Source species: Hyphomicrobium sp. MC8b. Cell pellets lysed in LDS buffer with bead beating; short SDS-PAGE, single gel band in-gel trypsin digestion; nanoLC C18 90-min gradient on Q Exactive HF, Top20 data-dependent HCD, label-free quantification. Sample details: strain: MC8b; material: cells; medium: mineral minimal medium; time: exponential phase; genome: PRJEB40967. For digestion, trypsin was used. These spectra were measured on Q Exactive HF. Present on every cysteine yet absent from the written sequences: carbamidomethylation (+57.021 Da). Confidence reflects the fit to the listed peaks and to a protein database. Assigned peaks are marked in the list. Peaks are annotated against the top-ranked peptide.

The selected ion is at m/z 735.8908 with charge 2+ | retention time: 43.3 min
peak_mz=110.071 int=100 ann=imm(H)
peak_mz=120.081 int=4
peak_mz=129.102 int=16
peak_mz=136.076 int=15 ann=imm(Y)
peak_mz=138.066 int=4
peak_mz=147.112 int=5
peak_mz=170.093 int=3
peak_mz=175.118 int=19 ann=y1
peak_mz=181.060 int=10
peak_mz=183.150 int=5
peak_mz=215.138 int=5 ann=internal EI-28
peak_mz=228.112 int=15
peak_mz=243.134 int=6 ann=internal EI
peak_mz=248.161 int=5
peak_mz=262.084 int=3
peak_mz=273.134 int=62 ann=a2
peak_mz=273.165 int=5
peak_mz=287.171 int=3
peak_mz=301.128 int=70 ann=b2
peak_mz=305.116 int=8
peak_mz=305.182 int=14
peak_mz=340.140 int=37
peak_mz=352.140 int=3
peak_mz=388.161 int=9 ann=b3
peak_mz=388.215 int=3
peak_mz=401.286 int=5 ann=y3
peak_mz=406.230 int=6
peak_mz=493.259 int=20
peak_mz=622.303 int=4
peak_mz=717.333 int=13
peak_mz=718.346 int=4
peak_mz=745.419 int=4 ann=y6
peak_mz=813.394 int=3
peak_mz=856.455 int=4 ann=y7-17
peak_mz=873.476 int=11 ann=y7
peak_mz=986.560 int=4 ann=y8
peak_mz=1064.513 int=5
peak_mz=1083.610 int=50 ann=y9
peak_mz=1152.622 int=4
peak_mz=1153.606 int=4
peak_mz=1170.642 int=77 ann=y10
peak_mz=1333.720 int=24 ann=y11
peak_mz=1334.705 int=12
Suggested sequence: HYSPLQNTEIIR (99%)
Calculated monoisotopic mass: 1469.7627 Da; Matched intensity: 68%; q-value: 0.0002; Precursor neutral mass: 1469.767 Da